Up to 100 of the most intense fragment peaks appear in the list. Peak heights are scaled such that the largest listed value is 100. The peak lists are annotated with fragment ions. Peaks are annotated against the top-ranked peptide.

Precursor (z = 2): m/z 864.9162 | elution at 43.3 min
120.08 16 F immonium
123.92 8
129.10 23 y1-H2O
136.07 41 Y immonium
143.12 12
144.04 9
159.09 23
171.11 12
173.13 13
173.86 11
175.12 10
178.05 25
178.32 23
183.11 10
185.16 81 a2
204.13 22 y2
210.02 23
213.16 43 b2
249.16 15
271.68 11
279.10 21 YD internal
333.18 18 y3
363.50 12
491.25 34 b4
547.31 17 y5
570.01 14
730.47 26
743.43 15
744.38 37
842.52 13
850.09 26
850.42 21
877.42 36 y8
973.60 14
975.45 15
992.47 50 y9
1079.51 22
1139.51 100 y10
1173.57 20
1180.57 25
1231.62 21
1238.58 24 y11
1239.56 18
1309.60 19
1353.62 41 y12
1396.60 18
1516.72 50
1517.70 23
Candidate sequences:
  VIYDVFDSNETLEGK [high, 99%]
Share of listed intensity explained: 48%
Bonds covered: 9 of 14
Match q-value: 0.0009
Residues whose order the peaks leave open: V1-I2, S8-E10, T11-L12, G14-K15

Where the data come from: Digestion of the proteins employed trypsin. Instrument used: LTQ Orbitrap Elite. Fragmentation used: HCD.